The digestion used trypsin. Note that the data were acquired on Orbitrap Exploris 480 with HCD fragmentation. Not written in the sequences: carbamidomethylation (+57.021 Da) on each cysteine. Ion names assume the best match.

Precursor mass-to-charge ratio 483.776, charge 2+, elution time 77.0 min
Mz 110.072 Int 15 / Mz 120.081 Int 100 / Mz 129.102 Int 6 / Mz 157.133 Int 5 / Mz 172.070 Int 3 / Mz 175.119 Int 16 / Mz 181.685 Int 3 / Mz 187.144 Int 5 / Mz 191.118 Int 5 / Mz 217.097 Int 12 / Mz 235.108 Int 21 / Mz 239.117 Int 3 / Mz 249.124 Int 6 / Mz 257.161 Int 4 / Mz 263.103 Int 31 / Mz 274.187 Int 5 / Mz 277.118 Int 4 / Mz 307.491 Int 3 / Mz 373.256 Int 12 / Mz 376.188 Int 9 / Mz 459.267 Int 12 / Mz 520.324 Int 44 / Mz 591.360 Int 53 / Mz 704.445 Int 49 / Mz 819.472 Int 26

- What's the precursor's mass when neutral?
  965.537 Da = 2 × (m/z − 1.00728).

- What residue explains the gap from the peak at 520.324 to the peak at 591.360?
  A residue mass of 71.037, that of alanine (A), matches the observed gap of 71.036.

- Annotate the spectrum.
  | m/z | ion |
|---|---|
| 175.119 | y_1 +R |
| 274.187 | y_2 +V |
| 373.256 | y_3 +V |
| 520.324 | y_4 +F |
| 591.360 | y_5 +A |
| 704.445 | y_6 +L |
| 819.472 | y_7 +D |
| 263.103 | b_2 +FD |
| 376.188 | b_3 +L |
| 257.161 | y_2-NH3 |
| 235.108 | a_2 |
| 120.081 | immonium F |

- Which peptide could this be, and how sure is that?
  FDLAFVVR, high, 99%

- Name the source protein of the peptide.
  Procollagen-lysine,2-oxoglutarate 5-dioxygenase 1 (Plod1, Q9R0E2), residues 638 to 645; the same sequence is also encoded elsewhere (other genes: 1).

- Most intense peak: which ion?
  The annotation at m/z 120.081 is immonium F, which stands for the immonium ion of phenylalanine.

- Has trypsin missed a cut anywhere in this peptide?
  No missed sites.